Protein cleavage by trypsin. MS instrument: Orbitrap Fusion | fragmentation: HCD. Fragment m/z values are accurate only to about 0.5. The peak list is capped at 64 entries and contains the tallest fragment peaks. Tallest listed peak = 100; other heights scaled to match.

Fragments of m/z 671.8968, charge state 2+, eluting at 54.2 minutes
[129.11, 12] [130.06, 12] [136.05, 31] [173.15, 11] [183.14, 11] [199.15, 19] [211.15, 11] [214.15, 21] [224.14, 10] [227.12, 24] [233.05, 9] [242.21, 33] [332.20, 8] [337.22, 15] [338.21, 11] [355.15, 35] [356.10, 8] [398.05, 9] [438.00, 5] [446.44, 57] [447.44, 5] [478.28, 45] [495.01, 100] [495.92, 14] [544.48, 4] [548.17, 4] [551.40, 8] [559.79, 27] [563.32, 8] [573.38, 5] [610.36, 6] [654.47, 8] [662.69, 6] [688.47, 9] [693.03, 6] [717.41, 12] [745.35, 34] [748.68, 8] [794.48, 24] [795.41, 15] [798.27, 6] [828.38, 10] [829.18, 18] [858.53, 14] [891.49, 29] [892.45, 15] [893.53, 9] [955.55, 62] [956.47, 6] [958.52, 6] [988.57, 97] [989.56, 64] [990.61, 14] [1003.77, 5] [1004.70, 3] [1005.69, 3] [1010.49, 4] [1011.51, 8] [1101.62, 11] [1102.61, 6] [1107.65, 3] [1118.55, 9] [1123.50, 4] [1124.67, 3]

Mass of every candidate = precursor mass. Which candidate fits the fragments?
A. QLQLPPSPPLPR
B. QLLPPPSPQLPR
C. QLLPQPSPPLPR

B.

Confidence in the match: 99%
Matched peaks: y9²⁺ at 495.01, y9 at 988.57, y9 13C at 989.56, y8²⁺ at 446.44, b3 at 355.15, b2 at 242.21, y8 at 891.49, y7 at 794.48, a2 at 214.15, y8 13C at 892.45, y7 13C at 795.41, b3-H2O at 337.22, y10 at 1101.62, b2-H2O at 224.14, y7²⁺ at 398.05, b3 13C at 356.10, y10²⁺ at 551.40, y5 at 610.36, y10 13C at 1102.61, b9 at 958.52